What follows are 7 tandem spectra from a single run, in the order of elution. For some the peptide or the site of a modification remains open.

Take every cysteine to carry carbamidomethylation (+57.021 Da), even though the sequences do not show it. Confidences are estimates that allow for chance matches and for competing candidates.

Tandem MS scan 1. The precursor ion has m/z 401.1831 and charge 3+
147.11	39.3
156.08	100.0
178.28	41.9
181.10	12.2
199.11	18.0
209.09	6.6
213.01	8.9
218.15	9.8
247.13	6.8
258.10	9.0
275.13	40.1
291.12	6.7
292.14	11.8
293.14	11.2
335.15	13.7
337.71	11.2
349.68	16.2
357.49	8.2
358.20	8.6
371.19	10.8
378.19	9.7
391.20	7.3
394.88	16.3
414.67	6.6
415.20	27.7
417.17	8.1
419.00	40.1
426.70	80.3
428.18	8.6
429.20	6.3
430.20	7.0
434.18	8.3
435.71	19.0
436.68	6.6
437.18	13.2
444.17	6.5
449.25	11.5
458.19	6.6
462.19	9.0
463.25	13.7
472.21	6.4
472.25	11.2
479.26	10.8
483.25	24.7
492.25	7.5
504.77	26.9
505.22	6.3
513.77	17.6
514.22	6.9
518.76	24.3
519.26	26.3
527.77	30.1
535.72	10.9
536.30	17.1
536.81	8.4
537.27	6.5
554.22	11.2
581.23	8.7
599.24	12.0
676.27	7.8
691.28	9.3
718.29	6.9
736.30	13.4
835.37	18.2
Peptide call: unidentified
Neutral mass: 1200.527 Da

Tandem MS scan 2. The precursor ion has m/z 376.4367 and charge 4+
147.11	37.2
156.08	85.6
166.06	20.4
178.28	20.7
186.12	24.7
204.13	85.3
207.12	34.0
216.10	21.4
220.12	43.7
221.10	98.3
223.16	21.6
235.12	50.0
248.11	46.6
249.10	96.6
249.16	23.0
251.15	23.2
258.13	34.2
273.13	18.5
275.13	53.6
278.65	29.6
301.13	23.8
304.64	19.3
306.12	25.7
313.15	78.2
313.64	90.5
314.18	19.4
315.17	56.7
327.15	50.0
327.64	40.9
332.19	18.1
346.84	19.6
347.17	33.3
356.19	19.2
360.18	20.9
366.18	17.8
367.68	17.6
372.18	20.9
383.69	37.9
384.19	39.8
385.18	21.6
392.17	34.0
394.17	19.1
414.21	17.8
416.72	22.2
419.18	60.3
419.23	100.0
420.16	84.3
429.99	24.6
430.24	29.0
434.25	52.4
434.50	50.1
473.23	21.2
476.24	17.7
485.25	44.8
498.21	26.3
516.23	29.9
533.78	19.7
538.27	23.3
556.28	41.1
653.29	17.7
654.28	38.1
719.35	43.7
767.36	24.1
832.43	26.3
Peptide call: QHGNPHLYHSQGK
Estimated confidence: 0.99
Mods: none
Error: +0.2 ppm
Backbone bonds with an ion: 9 of 12
Taxon: Homo sapiens
Neutral mass: 1501.718 Da
Peak assignments:
147.11	37.2 = y1
156.08	85.6 = ?
166.06	20.4 = ?
178.28	20.7 = ?
186.12	24.7 = y2-H2O
204.13	85.3 = y2
207.12	34.0 = int. PH-CO
216.10	21.4 = int. SQ
220.12	43.7 = ?
221.10	98.3 = ?
223.16	21.6 = int. HL-CO
235.12	50.0 = int. PH
248.11	46.6 = b2-H2O
249.10	96.6 = b2-NH3
249.16	23.0 = ?
251.15	23.2 = int. HL
258.13	34.2 = ?
273.13	18.5 = int. YH-CO
275.13	53.6 = ?
278.65	29.6 = y5^2+
301.13	23.8 = int. YH
304.64	19.3 = ?
306.12	25.7 = b3-NH3
313.15	78.2 = ?
313.64	90.5 = ?
314.18	19.4 = y3-H2O
315.17	56.7 = y3-NH3
327.15	50.0 = b6-H2O^2+
327.64	40.9 = b6-NH3^2+
332.19	18.1 = y3
346.84	19.6 = ?
347.17	33.3 = ?
356.19	19.2 = y9^3+
360.18	20.9 = y6^2+
366.18	17.8 = ?
367.68	17.6 = ?
372.18	20.9 = precursor-NH3^4+
383.69	37.9 = b7-H2O^2+
384.19	39.8 = b7-NH3^2+
385.18	21.6 = ?
392.17	34.0 = ?
394.17	19.1 = ?
414.21	17.8 = int. HLY
416.72	22.2 = y7^2+
419.18	60.3 = b4-H2O
419.23	100.0 = y4
420.16	84.3 = b4-NH3
429.99	24.6 = ?
430.24	29.0 = ?
434.25	52.4 = ?
434.50	50.1 = ?
473.23	21.2 = ?
476.24	17.7 = y8-H2O^2+
485.25	44.8 = y8^2+
498.21	26.3 = ?
516.23	29.9 = b5-H2O
533.78	19.7 = y9^2+
538.27	23.3 = y5-H2O
556.28	41.1 = y5
653.29	17.7 = b6-H2O
654.28	38.1 = b6-NH3
719.35	43.7 = y6
767.36	24.1 = b7-NH3
832.43	26.3 = y7

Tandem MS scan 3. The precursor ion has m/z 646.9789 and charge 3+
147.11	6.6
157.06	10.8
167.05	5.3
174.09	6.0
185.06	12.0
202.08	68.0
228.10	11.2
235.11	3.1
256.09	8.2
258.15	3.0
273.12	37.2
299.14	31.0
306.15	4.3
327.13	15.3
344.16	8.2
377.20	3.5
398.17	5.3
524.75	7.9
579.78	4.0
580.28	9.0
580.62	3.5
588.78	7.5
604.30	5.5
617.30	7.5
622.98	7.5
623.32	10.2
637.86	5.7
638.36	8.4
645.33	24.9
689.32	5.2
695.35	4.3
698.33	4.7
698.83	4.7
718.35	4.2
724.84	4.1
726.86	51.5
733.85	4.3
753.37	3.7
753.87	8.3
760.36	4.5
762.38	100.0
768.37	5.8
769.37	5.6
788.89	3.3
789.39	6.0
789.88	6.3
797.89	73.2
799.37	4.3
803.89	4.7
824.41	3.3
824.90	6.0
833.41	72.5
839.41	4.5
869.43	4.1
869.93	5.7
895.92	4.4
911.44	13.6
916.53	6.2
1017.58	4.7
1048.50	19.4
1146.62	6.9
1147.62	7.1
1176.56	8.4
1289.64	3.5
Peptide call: no reliable match
Neutral mass: 1937.915 Da

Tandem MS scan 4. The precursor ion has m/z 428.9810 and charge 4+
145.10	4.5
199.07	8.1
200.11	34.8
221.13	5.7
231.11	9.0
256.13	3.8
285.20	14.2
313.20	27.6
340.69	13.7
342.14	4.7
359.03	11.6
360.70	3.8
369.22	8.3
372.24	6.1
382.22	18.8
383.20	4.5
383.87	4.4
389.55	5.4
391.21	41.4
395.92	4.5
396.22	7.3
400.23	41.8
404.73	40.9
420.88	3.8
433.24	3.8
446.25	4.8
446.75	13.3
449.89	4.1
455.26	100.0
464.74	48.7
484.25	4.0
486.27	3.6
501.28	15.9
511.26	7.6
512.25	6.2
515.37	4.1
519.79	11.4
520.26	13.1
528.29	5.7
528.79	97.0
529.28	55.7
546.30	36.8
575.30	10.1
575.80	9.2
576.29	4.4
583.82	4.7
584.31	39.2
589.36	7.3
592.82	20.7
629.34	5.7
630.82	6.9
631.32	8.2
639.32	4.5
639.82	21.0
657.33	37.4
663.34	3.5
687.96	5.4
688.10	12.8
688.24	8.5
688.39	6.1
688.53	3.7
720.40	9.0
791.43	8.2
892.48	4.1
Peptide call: no peptide assigned
Neutral mass: 1711.895 Da

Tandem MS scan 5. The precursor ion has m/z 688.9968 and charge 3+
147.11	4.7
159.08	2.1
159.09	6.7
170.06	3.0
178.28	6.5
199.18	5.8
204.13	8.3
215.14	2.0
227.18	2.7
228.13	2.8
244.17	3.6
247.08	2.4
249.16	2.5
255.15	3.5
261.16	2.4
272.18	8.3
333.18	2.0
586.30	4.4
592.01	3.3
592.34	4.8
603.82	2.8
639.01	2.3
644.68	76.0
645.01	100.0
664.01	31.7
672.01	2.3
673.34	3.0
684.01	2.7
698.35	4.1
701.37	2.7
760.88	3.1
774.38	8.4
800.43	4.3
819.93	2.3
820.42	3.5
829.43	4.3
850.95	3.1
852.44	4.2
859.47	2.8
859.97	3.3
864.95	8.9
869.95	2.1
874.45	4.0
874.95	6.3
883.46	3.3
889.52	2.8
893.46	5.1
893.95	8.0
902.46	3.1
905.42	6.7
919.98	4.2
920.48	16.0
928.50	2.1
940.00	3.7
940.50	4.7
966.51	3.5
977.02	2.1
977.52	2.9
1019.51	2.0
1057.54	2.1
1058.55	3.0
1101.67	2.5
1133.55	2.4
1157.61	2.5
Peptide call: SADACLTTINIMTSPNMPK
Estimated confidence: 0.90
Mods: only the fixed ones
Error: -0.2 ppm
Backbone bonds with an ion: 7 of 18
Neutral mass: 2063.969 Da
Peak assignments:
147.11	4.7 = y1
159.08	2.1 = b2
159.09	6.7 = ?
170.06	3.0 = ?
178.28	6.5 = ?
199.18	5.8 = ?
204.13	8.3 = ?
215.14	2.0 = ?
227.18	2.7 = ?
228.13	2.8 = ?
244.17	3.6 = y2
247.08	2.4 = ?
249.16	2.5 = ?
255.15	3.5 = ?
261.16	2.4 = ?
272.18	8.3 = ?
333.18	2.0 = ?
586.30	4.4 = y5
592.01	3.3 = ?
592.34	4.8 = ?
603.82	2.8 = ?
639.01	2.3 = ?
644.68	76.0 = ?
645.01	100.0 = ?
664.01	31.7 = ?
672.01	2.3 = ?
673.34	3.0 = y6
684.01	2.7 = ?
698.35	4.1 = ?
701.37	2.7 = ?
760.88	3.1 = ?
774.38	8.4 = y7
800.43	4.3 = ?
819.93	2.3 = ?
820.42	3.5 = ?
829.43	4.3 = ?
850.95	3.1 = ?
852.44	4.2 = ?
859.47	2.8 = ?
859.97	3.3 = ?
864.95	8.9 = ?
869.95	2.1 = ?
874.45	4.0 = ?
874.95	6.3 = ?
883.46	3.3 = ?
889.52	2.8 = ?
893.46	5.1 = ?
893.95	8.0 = ?
902.46	3.1 = ?
905.42	6.7 = y8
919.98	4.2 = ?
920.48	16.0 = ?
928.50	2.1 = ?
940.00	3.7 = ?
940.50	4.7 = ?
966.51	3.5 = ?
977.02	2.1 = ?
977.52	2.9 = ?
1019.51	2.0 = ?
1057.54	2.1 = ?
1058.55	3.0 = ?
1101.67	2.5 = ?
1133.55	2.4 = ?
1157.61	2.5 = ?

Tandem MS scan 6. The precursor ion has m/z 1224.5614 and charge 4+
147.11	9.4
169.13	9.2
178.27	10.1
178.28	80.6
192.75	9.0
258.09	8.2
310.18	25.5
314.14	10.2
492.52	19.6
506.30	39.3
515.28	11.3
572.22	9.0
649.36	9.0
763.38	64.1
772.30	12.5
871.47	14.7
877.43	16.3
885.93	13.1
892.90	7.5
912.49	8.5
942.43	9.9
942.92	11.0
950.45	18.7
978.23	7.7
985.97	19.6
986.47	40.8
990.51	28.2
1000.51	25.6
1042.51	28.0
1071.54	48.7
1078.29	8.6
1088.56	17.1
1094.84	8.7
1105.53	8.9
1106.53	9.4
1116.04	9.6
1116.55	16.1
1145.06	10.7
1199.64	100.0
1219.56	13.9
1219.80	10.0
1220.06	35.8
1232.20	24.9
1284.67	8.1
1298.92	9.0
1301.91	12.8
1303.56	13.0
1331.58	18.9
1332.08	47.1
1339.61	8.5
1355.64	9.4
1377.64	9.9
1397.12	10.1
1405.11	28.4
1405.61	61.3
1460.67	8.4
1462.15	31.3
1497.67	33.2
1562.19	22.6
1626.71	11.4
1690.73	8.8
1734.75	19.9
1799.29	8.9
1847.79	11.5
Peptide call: not identified
Neutral mass: 4894.216 Da

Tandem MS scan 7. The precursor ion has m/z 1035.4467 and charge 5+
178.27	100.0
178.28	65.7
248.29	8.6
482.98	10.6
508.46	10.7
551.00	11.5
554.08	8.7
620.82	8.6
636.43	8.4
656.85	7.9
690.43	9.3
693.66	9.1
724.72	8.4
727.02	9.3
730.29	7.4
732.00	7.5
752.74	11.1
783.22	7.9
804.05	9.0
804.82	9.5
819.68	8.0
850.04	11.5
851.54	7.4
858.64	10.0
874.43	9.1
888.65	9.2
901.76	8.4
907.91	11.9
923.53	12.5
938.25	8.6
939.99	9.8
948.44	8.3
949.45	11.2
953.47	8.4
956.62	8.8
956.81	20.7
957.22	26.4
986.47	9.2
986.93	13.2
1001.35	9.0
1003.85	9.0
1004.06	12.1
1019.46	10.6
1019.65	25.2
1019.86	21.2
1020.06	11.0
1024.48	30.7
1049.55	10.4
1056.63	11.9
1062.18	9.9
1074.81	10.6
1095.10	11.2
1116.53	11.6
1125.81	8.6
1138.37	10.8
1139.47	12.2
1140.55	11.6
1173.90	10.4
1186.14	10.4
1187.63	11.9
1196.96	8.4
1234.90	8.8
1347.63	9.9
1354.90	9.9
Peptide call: unassigned
Neutral mass: 5172.197 Da

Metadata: The study covers Homo sapiens and Mus musculus. PAC digest on HILIC beads (KingFisher) with trypsin; nanoLC on 25 cm Aurora C18 column, 70 min gradient; Orbitrap Fusion Lumos, DIA mode (45 windows). The proteins were cleaved with trypsin. These are HCD spectra acquired on Orbitrap Fusion Lumos.